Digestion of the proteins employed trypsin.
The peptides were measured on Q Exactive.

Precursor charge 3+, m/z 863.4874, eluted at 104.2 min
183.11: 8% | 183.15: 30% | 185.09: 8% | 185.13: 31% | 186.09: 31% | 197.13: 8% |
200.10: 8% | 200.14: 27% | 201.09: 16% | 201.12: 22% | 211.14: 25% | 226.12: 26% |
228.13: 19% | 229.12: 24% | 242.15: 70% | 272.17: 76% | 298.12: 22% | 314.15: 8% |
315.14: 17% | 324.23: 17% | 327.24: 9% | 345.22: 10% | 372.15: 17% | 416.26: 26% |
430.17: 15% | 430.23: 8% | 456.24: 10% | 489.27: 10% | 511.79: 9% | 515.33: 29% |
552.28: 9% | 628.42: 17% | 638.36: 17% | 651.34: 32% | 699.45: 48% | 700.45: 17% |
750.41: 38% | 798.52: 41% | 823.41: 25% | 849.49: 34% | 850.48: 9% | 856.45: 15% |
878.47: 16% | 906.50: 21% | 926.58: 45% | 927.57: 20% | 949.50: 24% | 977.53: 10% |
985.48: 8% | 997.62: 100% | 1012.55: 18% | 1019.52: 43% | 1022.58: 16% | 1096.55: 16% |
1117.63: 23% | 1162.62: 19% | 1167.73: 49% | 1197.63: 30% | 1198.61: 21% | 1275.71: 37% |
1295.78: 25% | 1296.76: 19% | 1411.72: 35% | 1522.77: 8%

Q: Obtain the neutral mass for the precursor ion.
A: The value is 2587.440 Da, the product of (m/z − 1.00728) and 3.

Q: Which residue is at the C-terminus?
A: R (arginine).

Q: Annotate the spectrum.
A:
y3: 345.22
y4: 416.26
y5: 515.33
y6: 628.42
y7: 699.45
y8: 798.52
y9: 926.58
y10: 997.62
y12: 1167.73
y14: 1295.78
b5: 552.28
b6: 651.34
b7: 750.41
b8: 849.49
b9: 906.50
b10: 977.53
b10++: 489.27
b12: 1162.62
b18-NH3++: 823.41
GAG internal: 186.09
VGA internal: 228.13
AGI internal: 242.15
GAGQ internal: 314.15

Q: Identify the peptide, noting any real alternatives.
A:
1. ATEHIVVVGAGQMGAGIAQVALVAGLR [0.99]

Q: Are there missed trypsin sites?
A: None present.

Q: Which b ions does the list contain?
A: b5, b6, b7, b8, b9, b10 and b12.

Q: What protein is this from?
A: 3-hydroxybutyryl-CoA dehydrogenase (mmgB, Q1D5U1), residues 2 to 28.

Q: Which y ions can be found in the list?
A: y3, y4, y5, y6, y7, y8, y9, y10, y12 and y14.